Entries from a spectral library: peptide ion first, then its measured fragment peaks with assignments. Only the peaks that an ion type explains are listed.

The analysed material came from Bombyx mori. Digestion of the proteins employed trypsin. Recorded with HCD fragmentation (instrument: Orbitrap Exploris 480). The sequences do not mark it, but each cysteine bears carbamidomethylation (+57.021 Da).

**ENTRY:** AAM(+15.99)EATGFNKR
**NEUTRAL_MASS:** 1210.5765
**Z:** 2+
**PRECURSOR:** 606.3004
Mass  rel_int  label
143.083  39  b2+
175.120  62  y1+
226.119  16  b3-CH4SO+
290.120  24  b3+
348.125  16  int(AM(+15.99)E)
355.166  20  b4-CH4SO+
419.163  12  b4+
503.266  18  y9-CH4SO++
535.263  27  y9++
574.298  33  parent-CH4SO++
621.352  72  y5+
722.402  100  y6+
793.442  96  y7+
922.478  93  y8+
Estimated probability: 0.99

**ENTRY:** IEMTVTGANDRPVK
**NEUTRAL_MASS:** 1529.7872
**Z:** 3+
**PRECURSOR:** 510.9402
Mass  rel_int  label
215.141  100  a2+
243.136  71  b2+
344.130  18  int(EMT-H2O)
362.142  11  int(EMT)
479.263  26  y9++
499.338  20  y4+
528.798  8  y10++
709.366  40  y13++
728.407  26  y6+
799.449  10  y7+
856.472  77  y8+
940.499  10  y9-NH3+
957.518  98  y9+
1056.583  24  y10+
1157.637  15  y11+
Estimated probability: 0.99

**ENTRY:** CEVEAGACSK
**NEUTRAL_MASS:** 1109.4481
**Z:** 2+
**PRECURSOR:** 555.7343
Mass  rel_int  label
129.103  43  y1-H2O+
130.088  15  y1-NH3+
133.044  49  a1+
147.114  29  y1+
234.147  13  y2+
262.087  85  a2+
272.071  10  b2-H2O+
290.082  100  b2+
389.151  23  b3+
394.177  30  y3+
522.238  39  y5+
593.275  56  y6+
704.309  21  y7-H2O+
722.318  66  y7+
821.389  64  y8+
Estimated probability: 0.99

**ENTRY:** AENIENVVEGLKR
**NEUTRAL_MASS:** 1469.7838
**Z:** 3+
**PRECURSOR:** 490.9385
Mass  rel_int  label
158.094  11  y1-NH3+
173.093  100  a2+
175.120  72  y1+
200.141  66  y3-NH3++
201.088  47  b2+
315.131  19  b3+
357.180  13  int(ENI)
473.324  36  y4+
602.366  47  y5+
701.437  50  y6+
800.505  11  y7+
914.549  13  y8+
1043.581  14  y9+
Estimated probability: 0.99